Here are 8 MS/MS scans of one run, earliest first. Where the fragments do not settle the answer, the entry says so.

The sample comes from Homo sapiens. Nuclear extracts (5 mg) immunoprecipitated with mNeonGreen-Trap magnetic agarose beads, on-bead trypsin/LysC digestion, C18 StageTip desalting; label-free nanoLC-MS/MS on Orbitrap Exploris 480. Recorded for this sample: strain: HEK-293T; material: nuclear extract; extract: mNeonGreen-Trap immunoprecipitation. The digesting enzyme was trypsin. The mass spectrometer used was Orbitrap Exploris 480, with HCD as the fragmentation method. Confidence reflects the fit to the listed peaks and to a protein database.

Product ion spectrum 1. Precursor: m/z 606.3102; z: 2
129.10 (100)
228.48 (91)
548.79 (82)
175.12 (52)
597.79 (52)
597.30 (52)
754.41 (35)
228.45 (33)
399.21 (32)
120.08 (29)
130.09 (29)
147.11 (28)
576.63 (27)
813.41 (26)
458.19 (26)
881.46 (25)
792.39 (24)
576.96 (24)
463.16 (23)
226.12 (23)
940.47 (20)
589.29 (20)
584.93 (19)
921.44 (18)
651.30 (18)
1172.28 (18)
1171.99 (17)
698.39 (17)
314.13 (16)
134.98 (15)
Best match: DRADLLEHSR [98%]
Assignments: 175.12 (y1) | 399.21 (y3) | 458.19 (b4) | 548.79 (y9^2) | 597.30 (precursor-H2O^2) | 597.79 (precursor-NH3^2) | 754.41 (y6) | 813.41 (b7) | 940.47 (y8)

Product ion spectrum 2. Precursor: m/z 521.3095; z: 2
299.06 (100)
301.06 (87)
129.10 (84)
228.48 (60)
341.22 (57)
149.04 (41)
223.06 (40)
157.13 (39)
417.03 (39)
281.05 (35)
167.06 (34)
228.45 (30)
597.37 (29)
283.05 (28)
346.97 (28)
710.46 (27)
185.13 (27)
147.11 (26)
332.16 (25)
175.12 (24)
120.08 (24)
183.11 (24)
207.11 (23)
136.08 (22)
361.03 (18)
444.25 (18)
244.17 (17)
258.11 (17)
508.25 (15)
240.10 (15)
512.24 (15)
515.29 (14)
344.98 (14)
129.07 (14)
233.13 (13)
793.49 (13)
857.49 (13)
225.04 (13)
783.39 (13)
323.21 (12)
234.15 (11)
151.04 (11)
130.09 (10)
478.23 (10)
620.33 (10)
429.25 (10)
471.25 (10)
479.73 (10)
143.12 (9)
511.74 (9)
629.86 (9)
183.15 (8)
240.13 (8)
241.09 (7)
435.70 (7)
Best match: AIM[Oxidation]LGAKPPK [99%]
Assignments: 129.10 (y1-H2O) | 130.09 (y1-NH3) | 147.11 (y1) | 157.13 (a2) | 185.13 (b2) | 244.17 (y2) | 323.21 (y3-H2O) | 332.16 (b3) | 341.22 (y3) | 429.25 (y8^2) | 597.37 (y6) | 710.46 (y7) | 793.49 (y8-CH4SO) | 857.49 (y8)

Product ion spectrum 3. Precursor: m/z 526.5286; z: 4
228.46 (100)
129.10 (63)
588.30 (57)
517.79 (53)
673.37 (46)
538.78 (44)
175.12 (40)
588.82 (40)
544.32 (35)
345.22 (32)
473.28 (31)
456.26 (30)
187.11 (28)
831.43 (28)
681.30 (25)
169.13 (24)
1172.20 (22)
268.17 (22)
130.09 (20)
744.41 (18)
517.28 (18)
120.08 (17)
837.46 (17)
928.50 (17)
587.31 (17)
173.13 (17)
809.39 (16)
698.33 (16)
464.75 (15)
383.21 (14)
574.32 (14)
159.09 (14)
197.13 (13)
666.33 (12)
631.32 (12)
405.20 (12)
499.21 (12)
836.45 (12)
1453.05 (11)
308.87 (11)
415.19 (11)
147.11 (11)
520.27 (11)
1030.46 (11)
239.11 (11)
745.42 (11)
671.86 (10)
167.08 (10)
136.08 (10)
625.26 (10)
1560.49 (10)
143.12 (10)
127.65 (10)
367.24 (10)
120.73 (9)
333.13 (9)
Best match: REEEHKPVAVPSAEAQGLR [99%]
Assignments: 175.12 (y1) | 268.17 (int PVA) | 345.22 (y3) | 405.20 (b6^2) | 415.19 (b3) | 456.26 (y4-NH3) | 464.75 (y9^2) | 473.28 (y4) | 538.78 (b9^2) | 544.32 (y5) | 588.30 (b10^2) | 673.37 (y6) | 681.30 (b5) | 744.41 (y7) | 809.39 (b6) | 831.43 (y8) | 836.45 (y16-NH3^2) | 928.50 (y9)

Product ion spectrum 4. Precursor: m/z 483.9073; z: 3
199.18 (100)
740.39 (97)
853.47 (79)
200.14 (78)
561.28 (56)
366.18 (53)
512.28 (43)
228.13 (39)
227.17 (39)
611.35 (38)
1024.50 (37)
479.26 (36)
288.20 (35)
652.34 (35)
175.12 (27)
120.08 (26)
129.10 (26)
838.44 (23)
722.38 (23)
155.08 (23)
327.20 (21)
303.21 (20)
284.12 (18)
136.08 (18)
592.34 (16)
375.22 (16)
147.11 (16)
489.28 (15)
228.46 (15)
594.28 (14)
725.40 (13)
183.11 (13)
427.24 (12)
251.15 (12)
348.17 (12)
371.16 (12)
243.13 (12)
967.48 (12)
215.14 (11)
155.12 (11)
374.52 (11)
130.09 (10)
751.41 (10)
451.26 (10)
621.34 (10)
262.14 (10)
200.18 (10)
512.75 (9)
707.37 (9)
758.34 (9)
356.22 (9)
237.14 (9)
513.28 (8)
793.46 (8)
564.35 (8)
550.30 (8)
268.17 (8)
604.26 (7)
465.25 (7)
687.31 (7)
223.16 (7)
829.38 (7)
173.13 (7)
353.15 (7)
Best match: SQERGEAAAFDLR [90%]
Assignments: 120.08 (imm F) | 175.12 (y1) | 288.20 (y2) | 550.30 (y4) | 621.34 (y5) | 687.31 (b6) | 758.34 (b7) | 829.38 (b8)
Apparently also in the isolation window: NLVPGESVYGEKR, charge 3, m/z 483.26; its peaks: 228.13 (b2) | 303.21 (y2) | 327.20 (b3) | 489.28 (y4) | 652.34 (y5) | 751.41 (y6) | 838.44 (y7) | 967.48 (y8) | 1024.50 (y9)

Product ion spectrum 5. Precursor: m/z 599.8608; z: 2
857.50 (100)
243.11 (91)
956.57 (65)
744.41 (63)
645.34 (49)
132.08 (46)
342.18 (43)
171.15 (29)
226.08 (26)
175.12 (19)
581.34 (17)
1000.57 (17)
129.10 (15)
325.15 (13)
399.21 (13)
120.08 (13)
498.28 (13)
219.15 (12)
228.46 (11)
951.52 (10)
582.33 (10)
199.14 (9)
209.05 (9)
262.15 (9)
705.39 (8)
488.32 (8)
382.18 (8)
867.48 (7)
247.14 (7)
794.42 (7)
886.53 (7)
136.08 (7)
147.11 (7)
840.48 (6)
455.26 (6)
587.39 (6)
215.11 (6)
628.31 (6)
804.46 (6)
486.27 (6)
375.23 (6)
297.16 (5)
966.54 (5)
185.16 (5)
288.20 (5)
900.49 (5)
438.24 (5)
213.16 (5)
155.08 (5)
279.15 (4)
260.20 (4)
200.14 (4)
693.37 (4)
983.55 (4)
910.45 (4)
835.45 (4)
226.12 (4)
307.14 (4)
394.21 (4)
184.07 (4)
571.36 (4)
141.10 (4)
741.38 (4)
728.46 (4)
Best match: VVNGTQQLVLK [90%]
Assignments: 129.10 (y1-H2O) | 147.11 (y1) | 171.15 (a2) | 199.14 (b2) | 260.20 (y2) | 728.46 (y6) | 886.53 (y8) | 983.55 (y9-NH3) | 1000.57 (y9)
Apparently also in the isolation window: NQVLVFVHSR, charge 2, m/z 599.84; its peaks: 175.12 (y1) | 243.11 (b2) | 262.15 (y2) | 342.18 (b3) | 399.21 (y3) | 455.26 (b4) | 645.34 (y5) | 744.41 (y6) | 857.50 (y7) | 956.57 (y8)

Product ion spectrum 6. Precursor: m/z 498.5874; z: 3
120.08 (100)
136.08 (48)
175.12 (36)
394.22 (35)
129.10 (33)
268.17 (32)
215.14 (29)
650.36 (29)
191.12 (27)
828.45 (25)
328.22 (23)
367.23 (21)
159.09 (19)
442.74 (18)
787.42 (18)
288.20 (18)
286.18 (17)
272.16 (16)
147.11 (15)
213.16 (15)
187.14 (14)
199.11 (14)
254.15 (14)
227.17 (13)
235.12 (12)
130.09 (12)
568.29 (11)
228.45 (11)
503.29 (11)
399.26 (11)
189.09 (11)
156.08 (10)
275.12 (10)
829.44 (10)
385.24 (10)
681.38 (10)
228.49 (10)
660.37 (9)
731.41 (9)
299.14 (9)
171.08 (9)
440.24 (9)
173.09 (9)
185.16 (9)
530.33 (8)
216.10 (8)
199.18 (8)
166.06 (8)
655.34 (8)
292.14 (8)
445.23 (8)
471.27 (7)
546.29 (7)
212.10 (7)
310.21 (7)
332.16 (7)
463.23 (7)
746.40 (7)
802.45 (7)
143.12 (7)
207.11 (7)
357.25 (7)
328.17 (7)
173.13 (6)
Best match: AFSSSSVFLQHQR [90%]
Assignments: 120.08 (imm F) | 175.12 (y1) | 191.12 (a2) | 440.24 (y3) | 568.29 (y4) | 681.38 (y5) | 828.45 (y6)

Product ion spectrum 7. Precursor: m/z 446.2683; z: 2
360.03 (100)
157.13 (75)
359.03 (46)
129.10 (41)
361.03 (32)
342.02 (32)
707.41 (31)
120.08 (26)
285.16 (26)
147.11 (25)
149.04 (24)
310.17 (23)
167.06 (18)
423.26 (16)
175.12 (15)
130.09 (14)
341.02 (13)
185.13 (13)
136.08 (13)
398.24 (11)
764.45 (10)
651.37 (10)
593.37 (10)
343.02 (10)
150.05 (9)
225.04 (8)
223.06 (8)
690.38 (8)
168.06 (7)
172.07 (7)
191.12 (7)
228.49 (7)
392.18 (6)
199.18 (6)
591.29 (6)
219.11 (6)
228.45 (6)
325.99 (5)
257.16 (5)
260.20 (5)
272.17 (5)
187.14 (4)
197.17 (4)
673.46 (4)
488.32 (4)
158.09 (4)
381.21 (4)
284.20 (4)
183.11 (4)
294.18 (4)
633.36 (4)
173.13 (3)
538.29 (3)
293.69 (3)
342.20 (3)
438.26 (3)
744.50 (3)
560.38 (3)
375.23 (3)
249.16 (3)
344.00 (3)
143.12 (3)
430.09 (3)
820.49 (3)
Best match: ALNGLLYK [99%]
Assignments: 129.10 (y1-H2O) | 130.09 (y1-NH3) | 136.08 (imm Y) | 147.11 (y1) | 157.13 (a2) | 185.13 (b2) | 284.20 (int GLL) | 285.16 (int LNG) | 310.17 (y2) | 398.24 (int LNGL) | 423.26 (y3) | 593.37 (y5) | 690.38 (y6-NH3) | 707.41 (y6) | 820.49 (y7)

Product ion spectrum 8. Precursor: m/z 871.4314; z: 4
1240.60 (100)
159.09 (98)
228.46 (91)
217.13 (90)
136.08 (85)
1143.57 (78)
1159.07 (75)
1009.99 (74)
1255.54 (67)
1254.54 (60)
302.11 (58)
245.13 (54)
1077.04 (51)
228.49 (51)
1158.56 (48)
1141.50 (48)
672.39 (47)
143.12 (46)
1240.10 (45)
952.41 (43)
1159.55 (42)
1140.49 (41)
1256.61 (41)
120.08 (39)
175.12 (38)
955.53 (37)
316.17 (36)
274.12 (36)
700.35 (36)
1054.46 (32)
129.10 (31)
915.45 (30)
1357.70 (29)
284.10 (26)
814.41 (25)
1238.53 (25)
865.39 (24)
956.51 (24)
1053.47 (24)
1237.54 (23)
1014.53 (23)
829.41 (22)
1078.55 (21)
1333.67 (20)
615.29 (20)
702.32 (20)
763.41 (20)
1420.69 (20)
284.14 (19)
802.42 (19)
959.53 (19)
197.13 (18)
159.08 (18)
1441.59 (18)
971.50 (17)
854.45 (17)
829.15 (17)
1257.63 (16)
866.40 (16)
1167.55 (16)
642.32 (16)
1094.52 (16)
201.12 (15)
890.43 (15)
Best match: GIPFASASSSVYYGSYSRPYGSDKPWPSLLDK [60%]
Assignments: 120.08 (imm F) | 129.10 (y1-H2O) | 136.08 (imm Y) | 143.12 (a2) | 159.09 (imm W) | 316.17 (int PFA) | 672.39 (y6) | 955.53 (y8) | 1077.04 (y19^2) | 1158.56 (y20^2) | 1159.07 (y20^2 isotope) | 1240.10 (y21^2) | 1240.60 (y21^2 isotope)